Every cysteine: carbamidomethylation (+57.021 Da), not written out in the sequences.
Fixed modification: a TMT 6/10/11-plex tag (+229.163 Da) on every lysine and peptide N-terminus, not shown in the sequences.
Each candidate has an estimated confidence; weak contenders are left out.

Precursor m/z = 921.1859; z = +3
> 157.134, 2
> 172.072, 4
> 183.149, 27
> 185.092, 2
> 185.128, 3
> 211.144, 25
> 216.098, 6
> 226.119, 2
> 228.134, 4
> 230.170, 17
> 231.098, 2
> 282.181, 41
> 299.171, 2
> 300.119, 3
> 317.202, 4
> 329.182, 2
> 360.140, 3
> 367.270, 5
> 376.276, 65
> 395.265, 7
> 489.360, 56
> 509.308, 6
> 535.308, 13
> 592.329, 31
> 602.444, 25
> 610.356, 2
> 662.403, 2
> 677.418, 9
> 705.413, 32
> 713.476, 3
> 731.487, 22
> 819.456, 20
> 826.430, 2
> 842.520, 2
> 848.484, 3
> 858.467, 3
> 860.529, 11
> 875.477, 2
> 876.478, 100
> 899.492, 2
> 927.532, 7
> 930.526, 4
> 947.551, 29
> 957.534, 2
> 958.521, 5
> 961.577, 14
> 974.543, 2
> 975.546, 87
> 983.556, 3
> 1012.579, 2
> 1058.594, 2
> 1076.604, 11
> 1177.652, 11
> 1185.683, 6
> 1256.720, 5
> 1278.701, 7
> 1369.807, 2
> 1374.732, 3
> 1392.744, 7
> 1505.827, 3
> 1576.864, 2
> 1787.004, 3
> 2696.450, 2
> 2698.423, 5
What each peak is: {"876.478": "b7", "975.546": "b8", "376.276": "y1", "489.360": "y2", "282.181": "int(PIA)", "705.413": "b5", "592.329": "b4", "947.551": "a8", "183.149": "int(PI-CO)", "602.444": "y3", "211.144": "int(PI)", "731.487": "y4", "819.456": "b6", "230.170": "tag ion", "961.577": "y6", "535.308": "b3", "1076.604": "y7", "860.529": "y5", "1177.652": "y8", "677.418": "a5", "1392.744": "y10", "395.265": "int(PIAL)", "1278.701": "y9", "216.098": "int(NT)", "1185.683": "b10", "509.308": "int(PIALN)", "1256.720": "b11", "958.521": "b8-NH3", "317.202": "b1", "172.072": "int(NG)", "228.134": "int(IN)", "858.467": "b7-H2O", "1374.732": "y10-H2O", "848.484": "a7", "1505.827": "y11", "713.476": "y4-H2O", "185.128": "int(IA)", "1787.004": "y14", "360.140": "int(TEE)", "957.534": "b8-H2O", "842.520": "y5-H2O", "1576.864": "y12", "299.171": "int(ALN)", "157.134": "int(IA-CO)", "231.098": "int(TE)", "1058.594": "y7-H2O", "1369.807": "b12", "329.182": "int(LNT)", "610.356": "int(PIALNT)"}
ID: SFAGINGVPIALNTTDTEEIIK
Reliability: 99%
Alternatives: nothing close
Mods: only the fixed ones; Formula: C118[13C]8H207N27[15N]2O39; Monoisotopic mass: 2760.5315 Da; Mass error: +1.6 ppm; Matched intensity: 94%; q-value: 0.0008; Observed mass: 2760.536 Da; Order not shown by the fragments: F2-A3, P9-I10

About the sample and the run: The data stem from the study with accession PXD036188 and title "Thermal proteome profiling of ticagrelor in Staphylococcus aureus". Derived from Staphylococcus aureus. Experimental condition: tmt mix: ticagrelor doses and temperatures (2D thermal proteome profiling). Proteolysis was carried out with trypsin. Acquisition instrument: Q Exactive.